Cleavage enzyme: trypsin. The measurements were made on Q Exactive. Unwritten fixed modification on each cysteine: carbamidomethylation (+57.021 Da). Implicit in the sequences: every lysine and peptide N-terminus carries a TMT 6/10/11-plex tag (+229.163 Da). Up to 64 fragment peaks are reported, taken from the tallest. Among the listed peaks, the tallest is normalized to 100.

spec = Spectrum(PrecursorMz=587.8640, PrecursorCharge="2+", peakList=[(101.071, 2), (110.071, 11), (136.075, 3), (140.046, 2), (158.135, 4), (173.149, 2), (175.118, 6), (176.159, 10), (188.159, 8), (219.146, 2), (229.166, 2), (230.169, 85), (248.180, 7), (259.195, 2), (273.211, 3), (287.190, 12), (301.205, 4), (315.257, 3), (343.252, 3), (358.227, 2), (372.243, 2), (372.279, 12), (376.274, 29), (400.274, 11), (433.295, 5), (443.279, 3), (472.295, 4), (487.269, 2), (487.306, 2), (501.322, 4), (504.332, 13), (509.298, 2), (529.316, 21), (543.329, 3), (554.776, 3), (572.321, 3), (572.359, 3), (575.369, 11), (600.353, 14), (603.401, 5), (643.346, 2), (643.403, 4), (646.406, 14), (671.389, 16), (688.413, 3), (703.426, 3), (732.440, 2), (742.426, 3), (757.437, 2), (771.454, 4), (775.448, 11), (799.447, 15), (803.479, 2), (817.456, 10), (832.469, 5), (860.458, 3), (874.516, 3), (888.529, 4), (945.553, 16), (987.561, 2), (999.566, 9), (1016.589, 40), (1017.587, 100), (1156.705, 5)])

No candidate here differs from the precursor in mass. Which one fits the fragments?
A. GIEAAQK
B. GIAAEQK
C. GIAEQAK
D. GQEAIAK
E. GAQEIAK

A (GIEAAQK). Matched b and y ions per candidate: 12 for A, 8 for B, 8 for C, 4 for D and 5 for E.

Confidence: almost certain
Peaks accounted for:
Imm-Q	101.071
tag ion	230.169
a1+	259.195
b1+	287.190
a2+	372.279
y1+	376.274
b2+	400.274
y2-NH3+	487.306
a3+	501.322
y2+	504.332
b3+	529.316
a4+	572.359
y3+	575.369
b4+	600.353
y4+	646.406
b5+	671.389
y5-H2O+	757.437
a6+	771.454
y5+	775.448
b6+	799.447
y6+	888.529